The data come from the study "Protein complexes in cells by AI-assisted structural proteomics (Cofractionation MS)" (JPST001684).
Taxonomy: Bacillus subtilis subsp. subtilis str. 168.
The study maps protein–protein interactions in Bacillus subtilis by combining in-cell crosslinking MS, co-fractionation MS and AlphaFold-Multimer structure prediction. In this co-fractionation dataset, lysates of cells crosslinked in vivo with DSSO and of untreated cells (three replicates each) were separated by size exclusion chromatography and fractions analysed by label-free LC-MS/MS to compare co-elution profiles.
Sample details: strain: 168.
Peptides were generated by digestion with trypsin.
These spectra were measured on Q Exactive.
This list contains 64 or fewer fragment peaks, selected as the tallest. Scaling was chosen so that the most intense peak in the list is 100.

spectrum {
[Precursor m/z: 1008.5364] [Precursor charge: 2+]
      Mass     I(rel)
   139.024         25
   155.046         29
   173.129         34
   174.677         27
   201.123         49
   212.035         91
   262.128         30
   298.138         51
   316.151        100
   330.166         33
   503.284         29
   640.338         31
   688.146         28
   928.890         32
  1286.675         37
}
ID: VTDLTTVQEYLLHEVQK
P(correct): 0.90
Mods: none | Theoretical neutral mass: 2015.0575 Da | Precursor error: +0.4 ppm | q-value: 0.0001 | Protein: DNA-directed RNA polymerase subunit beta' (rpoC, P37871) | Location: 1037-1053 | Organism: Bacillus subtilis | Neutral mass: 2015.058 Da | Order taken from the database: V1-T2, L4-V7, Q8-L12, E14-K17
Identified fragments:
a(2) 173.13
b(2) 201.12
b(3)-H2O 298.14
b(3) 316.15
internal TDL 330.17
y(4) 503.28
y(5) 640.34
y(10) 1286.68